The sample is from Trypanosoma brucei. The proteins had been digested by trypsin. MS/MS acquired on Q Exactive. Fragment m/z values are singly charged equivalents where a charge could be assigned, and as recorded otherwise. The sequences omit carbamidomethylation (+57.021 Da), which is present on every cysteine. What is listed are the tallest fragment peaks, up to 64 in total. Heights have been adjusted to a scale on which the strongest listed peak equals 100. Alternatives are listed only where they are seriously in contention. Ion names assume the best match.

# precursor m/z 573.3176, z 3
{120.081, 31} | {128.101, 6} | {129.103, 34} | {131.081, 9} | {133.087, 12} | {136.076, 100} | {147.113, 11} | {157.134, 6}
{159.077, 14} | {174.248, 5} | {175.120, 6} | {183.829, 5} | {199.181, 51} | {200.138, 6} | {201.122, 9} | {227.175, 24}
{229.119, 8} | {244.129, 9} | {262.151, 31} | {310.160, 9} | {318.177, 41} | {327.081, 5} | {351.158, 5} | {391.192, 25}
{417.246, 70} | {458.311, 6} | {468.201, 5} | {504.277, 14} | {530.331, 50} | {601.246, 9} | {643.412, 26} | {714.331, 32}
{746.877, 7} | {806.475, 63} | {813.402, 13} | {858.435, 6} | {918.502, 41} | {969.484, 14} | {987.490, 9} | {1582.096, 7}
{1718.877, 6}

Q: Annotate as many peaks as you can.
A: 147.113 y1 +K; 131.081 y2++ +N; 318.177 y3 +G; 417.246 y4 +V; 530.331 y5 +L; 643.412 y6 +L; 806.475 y7 +Y; 229.119 b2 +LD; 714.331 b7; 813.402 b8 +V; 129.103 y1-H2O; 244.129 y2-NH3; 201.122 a2; 199.181 internal-LL-CO; 227.175 internal-LL; 136.076 imm Y

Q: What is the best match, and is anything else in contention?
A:
  LDGVEEAVVYLLVGNK (confidence 99%)

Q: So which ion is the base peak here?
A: What appears at m/z 136.076 is imm Y, namely the immonium ion of tyrosine.

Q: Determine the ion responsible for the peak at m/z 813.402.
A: m/z 813.402 = b8; the first 8 residues (LDGVEEAV), charge 1+.

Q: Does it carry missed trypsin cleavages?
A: None were missed.

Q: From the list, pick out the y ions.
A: y1, y2, y3, y4, y5, y6 and y7.